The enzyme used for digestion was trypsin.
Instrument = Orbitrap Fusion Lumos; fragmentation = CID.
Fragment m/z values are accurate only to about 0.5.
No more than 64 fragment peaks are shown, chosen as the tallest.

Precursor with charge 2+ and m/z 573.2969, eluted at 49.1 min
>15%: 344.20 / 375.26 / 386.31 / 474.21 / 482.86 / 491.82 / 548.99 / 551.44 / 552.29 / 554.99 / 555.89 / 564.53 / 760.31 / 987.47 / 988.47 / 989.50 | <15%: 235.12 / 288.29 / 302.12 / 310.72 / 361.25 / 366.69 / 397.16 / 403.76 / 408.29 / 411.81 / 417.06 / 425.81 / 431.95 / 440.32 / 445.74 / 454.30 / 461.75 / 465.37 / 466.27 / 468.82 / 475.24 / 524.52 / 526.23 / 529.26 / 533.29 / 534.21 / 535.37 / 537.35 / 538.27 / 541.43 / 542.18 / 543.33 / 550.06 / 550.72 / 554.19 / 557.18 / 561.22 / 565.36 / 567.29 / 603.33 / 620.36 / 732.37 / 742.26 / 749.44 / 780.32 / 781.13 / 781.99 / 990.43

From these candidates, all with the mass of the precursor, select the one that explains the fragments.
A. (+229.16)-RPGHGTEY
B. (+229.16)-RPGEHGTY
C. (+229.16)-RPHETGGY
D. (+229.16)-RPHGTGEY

C
Matches among the b and y ions: 6 for A, 5 for B, 10 for C and 7 for D.

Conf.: almost certain
Fragment ions: y4 397.16 | y5 526.23 | y7 760.31 | b1 386.31 | b3 620.36 | b4 749.44 | b4^2 375.26 | b5^2 425.81 | b6^2 454.30 | b7^2 482.86 | y7-H2O 742.26 | b2-H2O 465.37 | b3-NH3 603.33 | b4-NH3 732.37 | parent-H2O^2 564.53